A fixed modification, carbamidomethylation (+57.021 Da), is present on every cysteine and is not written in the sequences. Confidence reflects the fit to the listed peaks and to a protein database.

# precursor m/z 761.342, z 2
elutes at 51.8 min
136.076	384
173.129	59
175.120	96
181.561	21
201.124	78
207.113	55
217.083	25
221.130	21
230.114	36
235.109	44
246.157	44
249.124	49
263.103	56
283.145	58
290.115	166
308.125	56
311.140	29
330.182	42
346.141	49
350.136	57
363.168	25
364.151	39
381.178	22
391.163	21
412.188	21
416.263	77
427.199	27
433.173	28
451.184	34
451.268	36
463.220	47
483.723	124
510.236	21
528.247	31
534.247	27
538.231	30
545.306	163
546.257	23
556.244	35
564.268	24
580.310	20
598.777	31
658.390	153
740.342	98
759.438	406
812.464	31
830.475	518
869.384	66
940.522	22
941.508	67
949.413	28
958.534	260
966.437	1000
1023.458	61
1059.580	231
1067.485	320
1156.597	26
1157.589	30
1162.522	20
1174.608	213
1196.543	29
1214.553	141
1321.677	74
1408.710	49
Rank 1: GSYFTPECEYIR - 99%
Calculated mass: 1520.6606 Da; Explained intensity: 47%; Cleavages seen: 8 of 11; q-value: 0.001; Organism: Saccharomyces cerevisiae; Precursor neutral mass: 1520.669 Da; Order not shown by the fragments: G1-Y3, Y10-I11
Peak annotations:
136.076	imm(Y)
175.120	y1
221.130	int FT-CO
249.124	int FT
283.145	int YF-CO
290.115	b3-H2O
308.125	b3
311.140	int YF
412.188	int YFT
451.268	y3
483.723	y7²⁺
528.247	a5
534.247	y8²⁺
538.231	b5-H2O
556.244	b5
580.310	y4
598.777	y9-H2O²⁺
740.342	y5
869.384	y6
949.413	y7-NH3
966.437	y7
1067.485	y8
1196.543	y9-H2O
1214.553	y9

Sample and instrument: Species of origin: Saccharomyces cerevisiae. Bead-beating lysis, reduction/alkylation, LysC digestion (or Sulfo-NHS acetylation plus trypsin for Lys variants), C18 stage-tip desalting; C18 nanoLC 95-min gradient, Orbitrap Eclipse data-dependent HCD MS/MS. Sample conditions: material: cells; medium: medium lacking leucine and uracil. Digestion was done with trypsin. The instrument in this experiment was Orbitrap Eclipse; ions were fragmented by HCD.